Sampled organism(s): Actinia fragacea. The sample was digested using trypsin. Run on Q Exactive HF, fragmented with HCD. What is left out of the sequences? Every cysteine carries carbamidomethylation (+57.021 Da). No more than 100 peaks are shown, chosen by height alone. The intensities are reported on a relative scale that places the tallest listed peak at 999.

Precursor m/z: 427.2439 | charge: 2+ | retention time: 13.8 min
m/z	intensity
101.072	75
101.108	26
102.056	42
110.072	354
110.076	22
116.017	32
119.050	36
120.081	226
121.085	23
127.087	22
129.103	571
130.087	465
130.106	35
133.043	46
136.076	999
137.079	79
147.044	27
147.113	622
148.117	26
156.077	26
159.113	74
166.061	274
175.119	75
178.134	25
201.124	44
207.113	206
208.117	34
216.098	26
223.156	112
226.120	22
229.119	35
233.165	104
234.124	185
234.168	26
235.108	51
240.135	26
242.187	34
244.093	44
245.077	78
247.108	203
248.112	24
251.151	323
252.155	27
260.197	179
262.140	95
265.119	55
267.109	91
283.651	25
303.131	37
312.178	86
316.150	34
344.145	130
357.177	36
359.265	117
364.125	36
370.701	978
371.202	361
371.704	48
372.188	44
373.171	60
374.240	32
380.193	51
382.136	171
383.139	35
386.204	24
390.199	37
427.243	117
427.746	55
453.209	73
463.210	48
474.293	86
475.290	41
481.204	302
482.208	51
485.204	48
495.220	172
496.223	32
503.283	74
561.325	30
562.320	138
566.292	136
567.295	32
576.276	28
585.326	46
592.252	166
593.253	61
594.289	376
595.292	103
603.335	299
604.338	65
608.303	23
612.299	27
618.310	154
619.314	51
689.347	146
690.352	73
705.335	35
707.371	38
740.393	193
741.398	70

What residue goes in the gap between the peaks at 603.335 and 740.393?
Observed difference: 137.058. Matching residue: histidine (H). Residue mass: 137.059.

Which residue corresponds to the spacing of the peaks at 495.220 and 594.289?
Measured gap 99.069 versus residue mass 99.068: a match to valine (V).

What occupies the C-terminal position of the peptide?
Lysine, K.

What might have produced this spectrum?
IHEDVLK, 99%

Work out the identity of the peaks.
370.701 [y6²⁺] | 147.113 [y1] | 129.103 [y1-H2O] | 130.087 [y1-NH3] | 594.289 [b5] | 371.202 [y6²⁺ 13C] | 110.072 [imm H] | 251.151 [b2] | 481.204 [internal HEDV] | 603.335 [y5] | 740.393 [y6] | 260.197 [y2] | 495.220 [b4] | 382.136 [internal HED] | 566.292 [a5] | 344.145 [internal EDV] | 427.243 [parent²⁺] | 359.265 [y3] | 223.156 [a2] | 595.292 [b5 13C] | 267.109 [internal HE] | 474.293 [y4] | 245.077 [internal ED] | 741.398 [y6 13C] | 604.338 [y5 13C] | 427.746 [parent²⁺ 13C] | 380.193 [b3] | 482.208 [internal HEDV 13C] | 371.704 [y6²⁺ 13C2] | 585.326 [y5-H2O] | 102.056 [imm E] | 707.371 [b6] | 364.125 [internal HED-H2O] | 383.139 [internal HED 13C] | 130.106 [y1-H2O 13C] | 242.187 [y2-H2O] | 496.223 [b4 13C] | 567.295 [a5 13C] | 576.276 [b5-H2O] | 252.155 [b2 13C] | 148.117 [y1 13C] | 101.108 [imm K]
Apparently also in the isolation window: YADLQDK (2+, m/z 426.71): 235.108 [b2] | 262.140 [y2] | 390.199 [y3] | 503.283 [y4] | 618.310 [y5] | 689.347 [y6]